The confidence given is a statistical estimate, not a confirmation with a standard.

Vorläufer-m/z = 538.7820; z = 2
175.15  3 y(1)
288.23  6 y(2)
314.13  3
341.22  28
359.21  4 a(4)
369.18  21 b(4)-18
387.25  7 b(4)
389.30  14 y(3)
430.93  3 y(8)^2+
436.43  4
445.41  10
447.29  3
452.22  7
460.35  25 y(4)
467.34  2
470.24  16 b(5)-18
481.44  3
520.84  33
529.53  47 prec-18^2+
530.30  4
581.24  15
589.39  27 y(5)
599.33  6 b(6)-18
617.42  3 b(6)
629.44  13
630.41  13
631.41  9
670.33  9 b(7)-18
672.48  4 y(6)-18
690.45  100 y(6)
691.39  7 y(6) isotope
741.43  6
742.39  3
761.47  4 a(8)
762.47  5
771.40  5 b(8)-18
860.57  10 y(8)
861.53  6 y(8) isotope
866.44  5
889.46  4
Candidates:
1. ESGITEATLR (0.99)
Modifications: none; Error: -1.4 ppm; Bonds covered: 7 of 9; Protein: Amidohydrolase (CD630_16120, Q186G7); Position in protein: 271-280; Measured neutral mass: 1075.549 Da; Stretches of unproven order: E1-S2, G3-I4

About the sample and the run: Derived from Clostridioides difficile 630. The study establishes 15N metabolic labeling for relative protein quantification in Clostridioides difficile 630Δerm. Cytosolic proteomes of cells grown in complex medium (BHI) and two minimal media (CDMM, CDCM), harvested in late exponential and early stationary phase in biological triplicates, were spiked with a 15N-labelled heavy standard and compared with label-free quantification (NSAF, LFQ). Sample details: strain: 630Δerm; material: cells; extract: cytosolic protein fraction; medium: brain heart infusion (BHI) complex medium; time: late exponential phase; internal standard: 15N-labelled cells grown on 15N-CDCM. Digest: trypsin. Spectra were acquired by CID fragmentation; the instrument was LTQ Orbitrap Velos. Fragment m/z values are accurate only to about 0.5.